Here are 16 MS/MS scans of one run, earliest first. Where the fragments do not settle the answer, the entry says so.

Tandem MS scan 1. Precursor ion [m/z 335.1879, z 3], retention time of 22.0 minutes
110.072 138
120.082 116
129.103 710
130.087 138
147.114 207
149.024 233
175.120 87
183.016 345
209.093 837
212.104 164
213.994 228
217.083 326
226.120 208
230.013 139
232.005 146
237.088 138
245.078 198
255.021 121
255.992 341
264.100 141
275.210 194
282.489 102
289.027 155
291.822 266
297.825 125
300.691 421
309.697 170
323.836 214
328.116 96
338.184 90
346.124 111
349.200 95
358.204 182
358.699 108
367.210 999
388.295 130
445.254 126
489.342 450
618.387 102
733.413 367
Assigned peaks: [(147.11, "y1"), (275.21, "y2"), (388.30, "y3"), (489.34, "y4"), (618.39, "y5"), (309.70, "y5^2"), (733.41, "y6"), (367.21, "y6^2"), (445.25, "y8^2"), (129.10, "y1-H2O"), (130.09, "y1-NH3"), (300.69, "y5-H2O^2"), (358.20, "y6-H2O^2"), (358.70, "y6-NH3^2"), (328.12, "internal DET-H2O"), (346.12, "internal DET")]
Assignment: NGVDETLKK
Est. probability: 0.99
Source protein: 55 kDa erythrocyte membrane protein (MPP1, Q00013)
Position in protein: 437-445

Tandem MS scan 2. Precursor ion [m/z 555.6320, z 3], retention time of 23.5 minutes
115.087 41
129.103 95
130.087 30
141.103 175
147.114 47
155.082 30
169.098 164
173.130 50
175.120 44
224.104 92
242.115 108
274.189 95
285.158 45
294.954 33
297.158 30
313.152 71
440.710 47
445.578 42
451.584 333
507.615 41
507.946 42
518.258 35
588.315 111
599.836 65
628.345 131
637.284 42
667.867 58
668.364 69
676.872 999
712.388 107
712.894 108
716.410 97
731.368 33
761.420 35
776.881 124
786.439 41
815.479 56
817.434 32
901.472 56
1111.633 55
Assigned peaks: [(175.12, "y1"), (274.19, "y2"), (588.32, "y5"), (716.41, "y6"), (815.48, "y7"), (1111.63, "y10"), (599.84, "y11^2"), (628.35, "y12^2"), (676.87, "y13^2"), (712.39, "y14^2"), (507.62, "y15^3"), (242.12, "b3"), (313.15, "b4"), (667.87, "y13-H2O^2"), (668.36, "y13-NH3^2"), (224.10, "b3-H2O"), (285.16, "a4"), (141.10, "internal PA-CO"), (155.08, "internal PG"), (169.10, "internal PA"), (297.16, "internal PAQ"), (507.95, "y15^3 iso1"), (712.89, "y14^2 iso1")]
Assignment: GSPAPGSPAQVKGQEVR
Est. probability: 0.99
Source protein: 55 kDa erythrocyte membrane protein (MPP1, Q00013)
Position in protein: 51-67

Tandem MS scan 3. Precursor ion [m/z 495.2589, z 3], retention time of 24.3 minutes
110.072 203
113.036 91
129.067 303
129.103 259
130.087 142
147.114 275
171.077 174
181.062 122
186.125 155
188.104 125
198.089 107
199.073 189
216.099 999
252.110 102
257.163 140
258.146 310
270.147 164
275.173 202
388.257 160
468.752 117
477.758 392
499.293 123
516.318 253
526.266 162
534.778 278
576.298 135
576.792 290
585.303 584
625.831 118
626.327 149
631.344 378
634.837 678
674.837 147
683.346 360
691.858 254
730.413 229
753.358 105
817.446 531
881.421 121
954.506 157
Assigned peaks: [(147.11, "y1"), (275.17, "y2"), (388.26, "y3"), (516.32, "y4"), (631.34, "y5"), (730.41, "y6"), (817.45, "y7"), (954.51, "y8"), (477.76, "y8^2"), (534.78, "y9^2"), (585.30, "y10^2"), (634.84, "y11^2"), (691.86, "y12^2"), (216.10, "b2"), (129.10, "y1-H2O"), (130.09, "y1-NH3"), (257.16, "y2-H2O"), (258.15, "y2-NH3"), (499.29, "y4-NH3"), (468.75, "y8-H2O^2"), (526.27, "y9-NH3^2"), (576.30, "y10-H2O^2"), (576.79, "y10-NH3^2"), (625.83, "y11-H2O^2"), (626.33, "y11-NH3^2"), (683.35, "y12-NH3^2"), (198.09, "b2-H2O"), (199.07, "b2-NH3"), (188.10, "a2"), (252.11, "internal NH"), (110.07, "H immonium")]
Assignment: TNVTNHSVDQLQK
Est. probability: 0.99
Source protein: 55 kDa erythrocyte membrane protein (MPP1, Q00013)
Position in protein: 123-135

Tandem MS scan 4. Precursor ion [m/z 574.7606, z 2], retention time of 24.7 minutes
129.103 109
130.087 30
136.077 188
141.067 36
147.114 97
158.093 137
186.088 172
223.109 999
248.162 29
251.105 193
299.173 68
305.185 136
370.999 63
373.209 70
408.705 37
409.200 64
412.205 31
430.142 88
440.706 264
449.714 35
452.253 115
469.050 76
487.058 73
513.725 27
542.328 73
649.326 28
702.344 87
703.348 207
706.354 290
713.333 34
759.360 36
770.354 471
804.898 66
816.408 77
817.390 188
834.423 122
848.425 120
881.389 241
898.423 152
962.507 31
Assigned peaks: [(147.11, "y1"), (248.16, "y2"), (305.19, "y3"), (452.25, "y4"), (713.33, "y6"), (770.35, "y7"), (898.42, "y8"), (449.71, "y8^2"), (251.11, "b2"), (129.10, "y1-H2O"), (130.09, "y1-NH3"), (706.35, "y7-CH4SO"), (881.39, "y8-NH3"), (440.71, "y8-H2O^2"), (223.11, "a2"), (158.09, "internal QG-CO"), (186.09, "internal QG"), (136.08, "Y immonium")]
Assignment: SYQGNM[Oxidation]FGTK
Est. probability: 0.99
Source protein: 55 kDa erythrocyte membrane protein (MPP1, Q00013)
Position in protein: 353-362

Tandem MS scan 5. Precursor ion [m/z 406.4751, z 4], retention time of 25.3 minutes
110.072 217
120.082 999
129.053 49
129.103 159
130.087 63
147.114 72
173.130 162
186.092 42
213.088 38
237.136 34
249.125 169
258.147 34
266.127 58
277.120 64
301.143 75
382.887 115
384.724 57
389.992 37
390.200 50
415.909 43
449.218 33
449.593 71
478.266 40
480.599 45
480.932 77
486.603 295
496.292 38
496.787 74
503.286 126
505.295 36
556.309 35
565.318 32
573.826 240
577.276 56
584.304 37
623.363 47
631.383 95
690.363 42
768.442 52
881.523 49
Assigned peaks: [(503.29, "y4"), (631.38, "y5"), (768.44, "y6"), (384.72, "y6^2"), (881.52, "y7"), (505.30, "y8^2"), (573.83, "y9^2"), (382.89, "y9^3"), (623.36, "y10^2"), (415.91, "y10^3"), (449.59, "y11^3"), (277.12, "b2"), (496.79, "y8-NH3^2"), (565.32, "y9-NH3^2"), (249.13, "a2"), (237.14, "internal VH"), (258.15, "internal KQ[Deamidated]"), (266.13, "internal HQ"), (110.07, "H immonium"), (120.08, "F immonium")]
Assignment: FETVHQIHKQ[Deamidated]NKI
Est. probability: 0.55
Runners-up: FETVHQIHKQN[Deamidated]KI (confidence 0.40)
Positional isomers that this scan does not fully resolve.
Source protein: 55 kDa erythrocyte membrane protein (MPP1, Q00013)
Position in protein: 363-375

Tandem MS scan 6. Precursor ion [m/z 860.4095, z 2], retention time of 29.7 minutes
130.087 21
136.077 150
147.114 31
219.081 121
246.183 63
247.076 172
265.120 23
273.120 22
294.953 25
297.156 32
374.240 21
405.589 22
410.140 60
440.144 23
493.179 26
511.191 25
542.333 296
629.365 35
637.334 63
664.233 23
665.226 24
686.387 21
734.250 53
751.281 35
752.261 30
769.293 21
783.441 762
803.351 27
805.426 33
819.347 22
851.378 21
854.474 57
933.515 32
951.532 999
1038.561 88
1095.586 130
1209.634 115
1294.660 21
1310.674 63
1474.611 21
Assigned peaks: [(147.11, "y1"), (246.18, "y2"), (374.24, "y3"), (542.33, "y5"), (629.37, "y6"), (686.39, "y7"), (783.44, "y8"), (854.47, "y9"), (951.53, "y10"), (1038.56, "y11"), (1095.59, "y12"), (1209.63, "y13"), (1310.67, "y14"), (247.08, "b2"), (410.14, "b3"), (511.19, "b4"), (769.29, "b7"), (130.09, "y1-NH3"), (933.52, "y10-H2O"), (493.18, "b4-H2O"), (665.23, "b6-NH3"), (751.28, "b7-H2O"), (752.26, "b7-NH3"), (219.08, "a2"), (265.12, "internal YT"), (273.12, "internal TNG"), (297.16, "internal PAQ"), (136.08, "Y immonium")]
Assignment: DMYTNGSPAPGSPAQVK
Est. probability: 0.99
Source protein: 55 kDa erythrocyte membrane protein (MPP1, Q00013)
Position in protein: 46-62

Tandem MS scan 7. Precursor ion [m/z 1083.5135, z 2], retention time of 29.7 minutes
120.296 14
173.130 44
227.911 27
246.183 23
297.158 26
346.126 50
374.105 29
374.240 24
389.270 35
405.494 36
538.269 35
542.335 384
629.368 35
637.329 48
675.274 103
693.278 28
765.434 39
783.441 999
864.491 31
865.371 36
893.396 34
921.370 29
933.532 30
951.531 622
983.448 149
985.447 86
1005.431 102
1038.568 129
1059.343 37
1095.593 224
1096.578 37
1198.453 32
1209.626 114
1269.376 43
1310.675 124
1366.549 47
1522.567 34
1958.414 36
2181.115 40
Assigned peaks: [(246.18, "y2"), (374.24, "y3"), (542.34, "y5"), (629.37, "y6"), (783.44, "y8"), (951.53, "y10"), (1038.57, "y11"), (1095.59, "y12"), (1209.63, "y13"), (1310.68, "y14"), (983.45, "y19^2"), (693.28, "b6"), (765.43, "y8-H2O"), (933.53, "y10-H2O"), (675.27, "b6-H2O"), (893.40, "b8-CH4SO"), (1198.45, "b11-NH3"), (1366.55, "b13-NH3"), (173.13, "a2"), (297.16, "internal PAQ"), (346.13, "internal TED"), (538.27, "internal PGSPAQ")]
Assignment: TVTEDM[Oxidation]YTNGSPAPGSPAQVK
Est. probability: 0.99
Source protein: 55 kDa erythrocyte membrane protein (MPP1, Q00013)
Position in protein: 42-62

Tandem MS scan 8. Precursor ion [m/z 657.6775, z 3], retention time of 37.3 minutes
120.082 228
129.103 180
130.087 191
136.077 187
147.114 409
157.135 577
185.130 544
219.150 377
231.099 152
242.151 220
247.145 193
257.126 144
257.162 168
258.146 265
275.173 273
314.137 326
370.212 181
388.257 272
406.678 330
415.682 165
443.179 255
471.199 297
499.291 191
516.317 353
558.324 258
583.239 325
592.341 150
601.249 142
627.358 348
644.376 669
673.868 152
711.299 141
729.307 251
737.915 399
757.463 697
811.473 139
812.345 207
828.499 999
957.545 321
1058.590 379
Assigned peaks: [(147.11, "y1"), (275.17, "y2"), (388.26, "y3"), (516.32, "y4"), (644.38, "y5"), (757.46, "y6"), (828.50, "y7"), (957.55, "y8"), (1058.59, "y9"), (185.13, "b2"), (129.10, "y1-H2O"), (130.09, "y1-NH3"), (257.16, "y2-H2O"), (258.15, "y2-NH3"), (499.29, "y4-NH3"), (811.47, "y7-NH3"), (157.14, "a2"), (231.10, "internal TE"), (242.15, "internal LQ"), (257.13, "internal QQ"), (314.14, "internal PTD"), (370.21, "internal LQQ"), (443.18, "internal PTDQ[Deamidated]"), (601.25, "internal PTDQ[Deamidated]GT")]
Assignment: IAPTDQ[Deamidated]GTQTEALQQLQK
Est. probability: 0.55
Runners-up: IAPTDQGTQ[Deamidated]TEALQQLQK (confidence 0.40)
Positional isomers that this scan does not fully resolve.
Source protein: 55 kDa erythrocyte membrane protein (MPP1, Q00013)
Position in protein: 400-417

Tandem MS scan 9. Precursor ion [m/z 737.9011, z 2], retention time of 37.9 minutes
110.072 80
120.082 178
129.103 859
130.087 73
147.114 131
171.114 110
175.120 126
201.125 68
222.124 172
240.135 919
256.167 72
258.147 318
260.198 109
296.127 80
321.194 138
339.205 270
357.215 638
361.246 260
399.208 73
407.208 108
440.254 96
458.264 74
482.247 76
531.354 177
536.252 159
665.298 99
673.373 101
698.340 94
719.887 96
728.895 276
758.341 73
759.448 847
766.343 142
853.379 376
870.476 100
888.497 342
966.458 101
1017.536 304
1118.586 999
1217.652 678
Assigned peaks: [(147.11, "y1"), (260.20, "y2"), (361.25, "y3"), (531.35, "y5"), (759.45, "y7"), (888.50, "y8"), (1017.54, "y9"), (1118.59, "y10"), (1217.65, "y11"), (673.37, "y12^2"), (258.15, "b2"), (357.22, "b3"), (458.26, "b4"), (407.21, "b7^2"), (129.10, "y1-H2O"), (130.09, "y1-NH3"), (870.48, "y8-H2O"), (240.14, "b2-H2O"), (339.21, "b3-H2O"), (440.25, "b4-H2O"), (698.34, "b6-H2O"), (728.90, "parent-H2O^2"), (171.11, "internal GI"), (201.13, "internal VT"), (399.21, "internal PMGI")]
Assignment: EKVTEEPMGITLK
Est. probability: 0.99
Source protein: 55 kDa erythrocyte membrane protein (MPP1, Q00013)
Position in protein: 75-87

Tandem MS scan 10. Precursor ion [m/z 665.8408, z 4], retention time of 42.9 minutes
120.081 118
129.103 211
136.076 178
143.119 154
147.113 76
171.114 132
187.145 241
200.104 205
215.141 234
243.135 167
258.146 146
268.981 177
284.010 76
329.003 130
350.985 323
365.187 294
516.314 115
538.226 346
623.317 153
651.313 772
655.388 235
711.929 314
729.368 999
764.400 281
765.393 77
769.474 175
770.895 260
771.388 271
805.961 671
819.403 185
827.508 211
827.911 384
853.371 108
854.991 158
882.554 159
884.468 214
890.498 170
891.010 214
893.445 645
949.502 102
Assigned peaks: [(147.11, "y1"), (516.31, "y4"), (770.90, "y14^2"), (827.91, "y15^2"), (884.47, "y16^2"), (538.23, "b5"), (651.31, "b6"), (764.40, "b7"), (893.45, "b8"), (129.10, "y1-H2O"), (258.15, "y2-NH3"), (819.40, "y15-NH3^2"), (623.32, "a6")]
Assignment: HVGDEILEINGTNVTNHSVDQLQK
Est. probability: 0.90
Source protein: 55 kDa erythrocyte membrane protein (MPP1, Q00013)
Position in protein: 112-135

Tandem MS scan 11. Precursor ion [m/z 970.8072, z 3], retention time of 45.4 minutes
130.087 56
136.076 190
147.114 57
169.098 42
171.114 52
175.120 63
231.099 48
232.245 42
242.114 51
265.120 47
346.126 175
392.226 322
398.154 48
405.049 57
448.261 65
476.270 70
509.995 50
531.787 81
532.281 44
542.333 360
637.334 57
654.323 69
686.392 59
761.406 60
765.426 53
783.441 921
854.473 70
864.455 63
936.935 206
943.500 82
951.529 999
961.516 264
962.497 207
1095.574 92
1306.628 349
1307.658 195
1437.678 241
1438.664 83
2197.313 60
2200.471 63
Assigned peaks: [(147.11, "y1"), (542.33, "y5"), (686.39, "y7"), (783.44, "y8"), (392.23, "y8^2"), (854.47, "y9"), (951.53, "y10"), (476.27, "y10^2"), (1095.57, "y12"), (761.41, "b7"), (961.52, "b9"), (531.79, "b10^2"), (1306.63, "b12"), (1437.68, "b13"), (936.94, "b17^2"), (130.09, "y1-NH3"), (765.43, "y8-H2O"), (943.50, "b9-H2O"), (169.10, "internal PA"), (231.10, "internal TE"), (242.11, "internal GSP"), (265.12, "internal YT"), (346.13, "internal TED"), (136.08, "Y immonium")]
Assignment: [Acetyl]-AVSHPLNTVTEDMYTNGSPAPGSPAQVK
Est. probability: 0.90
Source protein: 55 kDa erythrocyte membrane protein (MPP1, Q00013)
Position in protein: 35-62

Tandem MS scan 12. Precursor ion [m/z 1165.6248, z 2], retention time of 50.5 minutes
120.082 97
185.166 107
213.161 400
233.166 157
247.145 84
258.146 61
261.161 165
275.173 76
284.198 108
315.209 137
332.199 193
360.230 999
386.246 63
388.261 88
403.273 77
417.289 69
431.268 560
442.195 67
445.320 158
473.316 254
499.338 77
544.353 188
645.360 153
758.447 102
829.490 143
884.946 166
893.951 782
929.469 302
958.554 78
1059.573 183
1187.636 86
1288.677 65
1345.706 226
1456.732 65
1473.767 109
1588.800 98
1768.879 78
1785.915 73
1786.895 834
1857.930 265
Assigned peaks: [(275.17, "y2"), (388.26, "y3"), (645.36, "y5"), (758.45, "y6"), (829.49, "y7"), (1059.57, "y9"), (1187.64, "y10"), (1288.68, "y11"), (1345.71, "y12"), (1473.77, "y13"), (1588.80, "y14"), (1786.90, "y16"), (893.95, "y16^2"), (1857.93, "y17"), (929.47, "y17^2"), (213.16, "b2"), (360.23, "b3"), (473.32, "b4"), (544.35, "b5"), (258.15, "y2-NH3"), (1456.73, "y13-NH3"), (1768.88, "y16-H2O"), (884.95, "y16-H2O^2"), (185.17, "a2"), (445.32, "a4"), (233.17, "internal FI-CO"), (247.15, "internal VF"), (261.16, "internal FI"), (332.20, "internal FIA"), (431.27, "internal VFIA"), (442.20, "internal PTDQ"), (120.08, "F immonium")]
Assignment: IVFIAPTDQGTQTEALQ[Deamidated]QLQK
Est. probability: 0.50
Runners-up: IVFIAPTDQGTQTEALQQ[Deamidated]LQK (confidence 0.45)
Positional isomers that this scan does not fully resolve.
Source protein: 55 kDa erythrocyte membrane protein (MPP1, Q00013)
Position in protein: 397-417

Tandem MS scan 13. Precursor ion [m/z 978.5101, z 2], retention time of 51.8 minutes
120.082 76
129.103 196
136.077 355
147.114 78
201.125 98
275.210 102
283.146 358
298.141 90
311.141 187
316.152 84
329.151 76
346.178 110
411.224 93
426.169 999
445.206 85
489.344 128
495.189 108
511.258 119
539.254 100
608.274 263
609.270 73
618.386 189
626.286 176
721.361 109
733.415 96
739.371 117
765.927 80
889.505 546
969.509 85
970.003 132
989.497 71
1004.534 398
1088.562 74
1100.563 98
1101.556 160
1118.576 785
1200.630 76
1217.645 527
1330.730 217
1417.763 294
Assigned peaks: [(147.11, "y1"), (275.21, "y2"), (489.34, "y4"), (618.39, "y5"), (733.42, "y6"), (889.51, "y8"), (1004.53, "y9"), (1118.58, "y10"), (1217.65, "y11"), (1330.73, "y12"), (1417.76, "y13"), (765.93, "y14^2"), (311.14, "b2"), (426.17, "b3"), (539.25, "b4"), (626.29, "b5"), (739.37, "b6"), (129.10, "y1-H2O"), (1100.56, "y10-H2O"), (1101.56, "y10-NH3"), (608.27, "b5-H2O"), (721.36, "b6-H2O"), (283.15, "a2"), (511.26, "a4"), (969.51, "parent-H2O^2"), (970.00, "parent-NH3^2"), (201.13, "internal LS"), (298.14, "internal DLS-H2O"), (316.15, "internal DLS"), (120.08, "F immonium"), (136.08, "Y immonium")]
Assignment: YFDLSLVNN[Deamidated]GVDETLKK
Est. probability: 0.99
Source protein: 55 kDa erythrocyte membrane protein (MPP1, Q00013)
Position in protein: 429-445

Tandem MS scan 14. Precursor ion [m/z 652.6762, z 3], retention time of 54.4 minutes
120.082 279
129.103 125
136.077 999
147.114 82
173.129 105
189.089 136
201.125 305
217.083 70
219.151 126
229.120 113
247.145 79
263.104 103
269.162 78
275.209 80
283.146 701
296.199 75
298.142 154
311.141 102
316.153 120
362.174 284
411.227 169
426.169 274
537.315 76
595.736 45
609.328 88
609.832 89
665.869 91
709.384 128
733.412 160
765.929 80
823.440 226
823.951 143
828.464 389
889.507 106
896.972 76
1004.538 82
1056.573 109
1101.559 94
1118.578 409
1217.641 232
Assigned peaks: [(147.11, "y1"), (275.21, "y2"), (733.41, "y6"), (889.51, "y8"), (1004.54, "y9"), (1118.58, "y10"), (1217.64, "y11"), (609.33, "y11^2"), (665.87, "y12^2"), (709.38, "y13^2"), (765.93, "y14^2"), (823.44, "y15^2"), (896.97, "y16^2"), (311.14, "b2"), (426.17, "b3"), (129.10, "y1-H2O"), (1101.56, "y10-NH3"), (283.15, "a2"), (173.13, "internal LS-CO"), (201.13, "internal LS"), (229.12, "internal DL"), (263.10, "internal FD"), (298.14, "internal DLS-H2O"), (316.15, "internal DLS"), (120.08, "F immonium"), (136.08, "Y immonium"), (609.83, "y11^2 iso1")]
Assignment: YFDLSLVNN[Deamidated]GVDETLKK
Est. probability: 0.98
Source protein: 55 kDa erythrocyte membrane protein (MPP1, Q00013)
Position in protein: 429-445

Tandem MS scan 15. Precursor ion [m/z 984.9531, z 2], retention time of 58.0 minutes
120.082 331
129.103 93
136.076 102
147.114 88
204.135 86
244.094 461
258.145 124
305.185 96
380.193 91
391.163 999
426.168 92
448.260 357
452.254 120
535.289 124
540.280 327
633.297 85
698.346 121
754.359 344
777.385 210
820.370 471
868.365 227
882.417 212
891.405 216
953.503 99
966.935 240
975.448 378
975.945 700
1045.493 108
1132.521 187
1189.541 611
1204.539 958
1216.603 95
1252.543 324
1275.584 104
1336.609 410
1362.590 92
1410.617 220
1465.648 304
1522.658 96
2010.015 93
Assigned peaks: [(147.11, "y1"), (305.19, "y3"), (452.25, "y4"), (754.36, "y7"), (882.42, "y8"), (1045.49, "y9"), (1132.52, "y10"), (1189.54, "y11"), (1336.61, "y12"), (1465.65, "y13"), (244.09, "b2"), (391.16, "b3"), (633.30, "b5"), (129.10, "y1-H2O"), (975.95, "parent-H2O^2"), (120.08, "F immonium"), (136.08, "Y immonium")]
Assignment: NEFLEFGSYQGNMFGTK
Est. probability: 0.99
Source protein: 55 kDa erythrocyte membrane protein (MPP1, Q00013)
Position in protein: 346-362

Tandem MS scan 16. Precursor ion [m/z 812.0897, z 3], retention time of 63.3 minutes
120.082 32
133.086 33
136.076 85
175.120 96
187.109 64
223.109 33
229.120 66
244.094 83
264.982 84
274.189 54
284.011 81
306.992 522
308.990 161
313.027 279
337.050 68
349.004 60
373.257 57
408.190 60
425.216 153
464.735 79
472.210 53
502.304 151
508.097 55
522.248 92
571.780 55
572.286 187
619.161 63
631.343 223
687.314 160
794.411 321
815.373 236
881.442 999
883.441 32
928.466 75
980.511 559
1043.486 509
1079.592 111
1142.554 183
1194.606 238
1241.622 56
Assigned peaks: [(175.12, "y1"), (274.19, "y2"), (373.26, "y3"), (502.30, "y4"), (631.34, "y5"), (794.41, "y6"), (881.44, "y7"), (980.51, "y8"), (1194.61, "y10"), (187.11, "internal VS"), (229.12, "internal LD"), (244.09, "internal DQ"), (425.22, "internal HSSI"), (472.21, "internal DQLD"), (120.08, "F immonium"), (136.08, "Y immonium")]
Assignment: LAKHSSIFDQLDVVSYEEVVR
Est. probability: 0.90
Source protein: 55 kDa erythrocyte membrane protein (MPP1, Q00013)
Position in protein: 256-276

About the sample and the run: Taxon: Homo sapiens. Acquired with HCD fragmentation.